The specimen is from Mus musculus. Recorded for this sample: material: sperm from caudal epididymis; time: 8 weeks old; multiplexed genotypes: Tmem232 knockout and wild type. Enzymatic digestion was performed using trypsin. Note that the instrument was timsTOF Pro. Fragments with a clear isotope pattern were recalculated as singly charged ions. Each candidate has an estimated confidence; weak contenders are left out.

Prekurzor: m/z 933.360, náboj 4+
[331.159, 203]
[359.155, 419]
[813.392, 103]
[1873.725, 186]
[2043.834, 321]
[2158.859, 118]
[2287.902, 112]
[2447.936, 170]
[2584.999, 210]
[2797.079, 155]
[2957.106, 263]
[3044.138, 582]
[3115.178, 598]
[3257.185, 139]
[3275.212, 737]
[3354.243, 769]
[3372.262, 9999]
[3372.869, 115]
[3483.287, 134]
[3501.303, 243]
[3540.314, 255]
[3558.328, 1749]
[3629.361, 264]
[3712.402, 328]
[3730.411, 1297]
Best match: TAGEPC(cam)ASC(cam)PDHC(cam)EDGLC(cam)TNSC(cam)GHEDKYTNC(cam)K - 0.99
Mods: carbamidomethylation on C6, carbamidomethylation on C9, carbamidomethylation on C13, carbamidomethylation on C18, carbamidomethylation on C22 and carbamidomethylation on C31; Molecular formula: C144H220N46O59S6; Bonds covered: 16 of 31; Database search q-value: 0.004; Source protein: Cysteine-rich secretory protein 1 (Crisp1, Q03401); Taxon: Mus musculus; Precursor neutral mass: 3729.411 Da; Peptide ends: one end was not made by the enzyme; Residues whose order the peaks leave open: P10-D11, G16-L17, C18-D26, K27-K32
Identified fragments: {"b4": 359.155, "y6": 813.392, "y15": 1873.725, "y17": 2043.834, "y18": 2158.859, "y19": 2287.902, "y20": 2447.936, "y21": 2584.999, "y23": 2797.079, "y24": 2957.106, "y25": 3044.138, "y26": 3115.178, "y27-H2O": 3257.185, "y27": 3275.212, "y28-H2O": 3354.243, "y28": 3372.262, "y29-H2O": 3483.287, "y29": 3501.303, "y30-H2O": 3540.314, "y30": 3558.328, "y31": 3629.361, "precursor": 3730.411}